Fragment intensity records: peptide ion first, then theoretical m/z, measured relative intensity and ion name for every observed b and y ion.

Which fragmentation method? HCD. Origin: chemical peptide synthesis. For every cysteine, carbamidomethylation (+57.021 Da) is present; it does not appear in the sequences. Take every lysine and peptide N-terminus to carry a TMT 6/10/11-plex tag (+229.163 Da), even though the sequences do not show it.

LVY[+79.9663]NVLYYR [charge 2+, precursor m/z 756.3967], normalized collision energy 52
175.119, 76% "y1"
338.182, 19% "y2"
343.254, 100% "b1"
442.323, 72% "b2"
501.246, 9% "y3"
614.330, 4% "y4"
685.352, 18% "b3"
713.398, 2% "y5"
799.395, 30% "b4"
827.441, 1% "y6"
898.464, 3% "b5"

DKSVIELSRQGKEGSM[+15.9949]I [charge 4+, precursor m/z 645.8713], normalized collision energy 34
132.102, 6% "y1"
279.137, 6% "y2"
345.197, 39% "b1"
351.731, 31% "b2++"
395.247, 33% "b3++"
444.781, 67% "b4++"
496.305, 28% "b9+++"
501.323, 53% "b5++"
538.991, 6% "b10+++"
557.998, 3% "b11+++"
565.845, 100% "b6++"
622.387, 50% "b7++"
665.903, 22% "b8++"
720.098, 3% "b13+++"
725.898, 8% "y11++"
746.096, 6% "y16+++"
790.419, 8% "y12++"
846.961, 6% "y13++"
888.555, 3% "b4"
940.011, 6% "y15++"

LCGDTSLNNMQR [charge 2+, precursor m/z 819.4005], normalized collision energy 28
175.119, 42% "y1"
303.178, 7% "y2"
343.254, 67% "b1"
434.218, 7% "y3"
503.285, 22% "b2"
548.261, 7% "y4"
560.306, 6% "b3"
648.277, 3% "y11++"
675.333, 100% "b4"
775.388, 6% "y6"
776.381, 14% "b5"
862.420, 11% "y7"
863.413, 19% "b6"
963.468, 73% "y8"
976.497, 14% "b7"
1078.495, 2% "y9"
1090.540, 12% "b8"
1135.516, 15% "y10"
1204.583, 11% "b9"
1295.547, 37% "y11"
1335.623, 9% "b10"
1463.682, 13% "b11"

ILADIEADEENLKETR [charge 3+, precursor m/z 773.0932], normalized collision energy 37
175.119, 29% "y1"
276.167, 70% "y2"
343.254, 65% "b1"
381.737, 3% "y4++"
405.209, 7% "y3"
438.279, 6% "y5++"
456.338, 35% "b2"
495.301, 26% "y6++"
527.375, 22% "b3"
559.822, 27% "y7++"
624.343, 90% "y8++"
642.402, 100% "b4"
681.857, 7% "y9++"
717.375, 31% "y10++"
755.486, 33% "b5"
762.467, 7% "y4"
781.897, 9% "y11++"
838.439, 42% "y12++"
875.551, 4% "y5"
884.529, 29% "b6"
895.952, 13% "y13++"
931.471, 20% "y14++"
955.566, 10% "b7"
957.035, 7% "b13++"
988.013, 37% "y15++"
989.594, 8% "y6"
1021.557, 20% "b14++"
1070.593, 29% "b8"
1072.080, 12% "b15++"
1118.637, 5% "y7"
1199.636, 6% "b9"
1247.679, 7% "y8"
1328.678, 5% "b10"
1362.706, 6% "y9"
1433.743, 8% "y10"
1442.721, 2% "b11"
1555.805, 1% "b12"
1562.786, 7% "y11"
1675.870, 3% "y12"
1790.897, 2% "y13"
1861.934, 1% "y14"